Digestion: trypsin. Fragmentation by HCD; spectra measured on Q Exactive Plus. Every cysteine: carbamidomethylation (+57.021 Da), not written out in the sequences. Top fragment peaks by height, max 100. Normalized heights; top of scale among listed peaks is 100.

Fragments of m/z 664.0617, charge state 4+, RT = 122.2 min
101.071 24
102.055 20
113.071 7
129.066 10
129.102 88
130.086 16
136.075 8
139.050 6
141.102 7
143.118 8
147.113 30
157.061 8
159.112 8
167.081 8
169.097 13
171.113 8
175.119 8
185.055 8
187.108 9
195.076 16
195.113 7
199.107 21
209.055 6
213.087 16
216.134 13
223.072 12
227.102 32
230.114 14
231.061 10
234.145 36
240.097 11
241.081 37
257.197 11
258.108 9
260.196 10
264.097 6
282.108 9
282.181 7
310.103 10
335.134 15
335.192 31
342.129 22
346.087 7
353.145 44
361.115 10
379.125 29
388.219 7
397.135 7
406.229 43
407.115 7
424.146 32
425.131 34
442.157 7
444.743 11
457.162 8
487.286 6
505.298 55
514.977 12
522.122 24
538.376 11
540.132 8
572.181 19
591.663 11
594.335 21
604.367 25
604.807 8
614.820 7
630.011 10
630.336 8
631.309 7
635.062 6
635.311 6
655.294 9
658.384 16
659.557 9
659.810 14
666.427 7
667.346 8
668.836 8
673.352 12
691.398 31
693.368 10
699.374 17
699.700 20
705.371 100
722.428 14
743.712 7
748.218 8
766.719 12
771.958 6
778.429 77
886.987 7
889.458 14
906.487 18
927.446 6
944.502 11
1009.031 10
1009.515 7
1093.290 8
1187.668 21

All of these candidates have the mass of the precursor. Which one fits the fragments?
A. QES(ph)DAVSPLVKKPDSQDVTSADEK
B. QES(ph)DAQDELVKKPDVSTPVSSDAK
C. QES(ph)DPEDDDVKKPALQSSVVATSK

Option C.

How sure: 0.99
Fragment matches: y1 147.113 | y2 234.145 | y3 335.192 | y4 406.229 | y5 505.298 | y6 604.367 | y7 691.398 | y8 778.429 | y9 906.487 | y12 1187.668 | y12^2 594.335 | y13^2 658.384 | y14^2 722.428 | y15^2 771.958 | y15^3 514.977 | y17^2 886.987 | y17^3 591.663 | y18^2 944.502 | y18^3 630.011 | y19^2 1009.031 | y20^3 705.371 | y21^3 743.712 | b2 258.108 | b4 540.132 | y1-H2O 129.102 | y1-NH3 130.086 | y2-H2O 216.134 | y4-H2O 388.219 | y5-H2O 487.286 | y9-NH3 889.458 | y9-H2O^2 444.743 | b2-H2O 240.097 | b2-NH3 241.081 | b4-H3PO4 442.157 | b4-H2O 522.122 | b6-H2O 748.218 | b9-H2O 1093.290 | a1 101.071 | a2 230.114 | precursor-H2O^4 659.557 | precursor-NH3^4 659.810 | PA-CO internal 141.102 | VA-CO internal 143.118 | SV-CO internal 159.112 | PA internal 169.097 | VA internal 171.113 | SV internal 187.108 | PE-CO internal 199.107 | DP internal 213.087 | PE internal 227.102 | DD internal 231.061 | KK internal 257.197 | PAL internal 282.181 | DPE internal 342.129 | DDD internal 346.087 | PEDDD internal 572.181 | immonium E 102.055